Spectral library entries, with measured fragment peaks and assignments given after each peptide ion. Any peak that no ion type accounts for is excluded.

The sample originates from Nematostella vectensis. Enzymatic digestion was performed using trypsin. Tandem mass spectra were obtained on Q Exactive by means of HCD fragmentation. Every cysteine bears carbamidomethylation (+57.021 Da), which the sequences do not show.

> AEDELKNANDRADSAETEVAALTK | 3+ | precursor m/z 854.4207
[248.162:100] = y2;
[938.458:70] = y18++;
[445.158:50] = b4;
[1002.506:48] = y19++;
[787.728:46] = y22+++;
[980.433:42] = b18++;
[848.749:41] = p-NH3+++;
[721.831:36] = b13++;
[361.246:35] = y3;
[245.078:33] = int(ED);
[201.088:32] = b2;
[1101.007:32] = b21++;
[316.115:29] = b3;
[1059.054:26] = y20++;
[731.384:24] = y14++;
[558.242:23] = b5;
[1119.596:23] = y11;
[881.437:22] = y17++;
[848.420:22] = p-H2O+++;
[432.283:21] = y4;
[1065.490:21] = b20++;
[503.322:20] = y5;
[230.151:19] = y2-H2O;
[358.162:18] = int(DEL);
[865.387:18] = b16++;
[1029.966:18] = b19++;
[1181.089:17] = y22++;
[530.244:15] = a5;
[1158.047:15] = b22++ 13C;
[830.737:14] = y23+++;
[845.920:12] = y16++;
[832.483:12] = y8;
[417.164:11] = a4;
[602.391:10] = y6;
[749.383:9] = y21+++;
[1100.490:9] = b10;
[800.380:9] = b7;
[215.139:9] = int(LT);
[374.122:9] = int(EDE);
[1157.550:8] = b22++;
[929.452:7] = y18-H2O++;
[242.187:7] = int(LK);
[961.519:7] = y9;
[971.429:7] = b18-H2O++
Confidence: confident, 99%

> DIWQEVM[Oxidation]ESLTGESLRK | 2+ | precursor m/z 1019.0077
[159.093:100] = immonium W;
[987.501:66] = p-CH4SO++ 13C;
[1266.640:49] = y11;
[672.297:46] = b5;
[987.003:42] = p-CH4SO++;
[315.145:41] = int(WQ);
[905.443:36] = y15++ 13C;
[790.444:36] = y7;
[689.392:34] = y6;
[1494.748:33] = y13;
[201.124:32] = a2;
[503.332:32] = y4;
[229.119:32] = b2;
[1119.600:32] = y10;
[147.113:30] = y1;
[990.555:29] = y9;
[1365.711:29] = y12;
[1010.494:28] = p-NH3++;
[904.943:27] = y15++;
[543.260:26] = b4;
[811.907:26] = y14++;
[1476.734:25] = y13-H2O;
[415.200:25] = b3;
[1622.812:16] = y14;
[903.530:14] = y8;
[1301.713:13] = y12-CH4SO;
[1010.009:12] = p-H2O++;
[771.372:11] = b6
Confidence: confident, 99%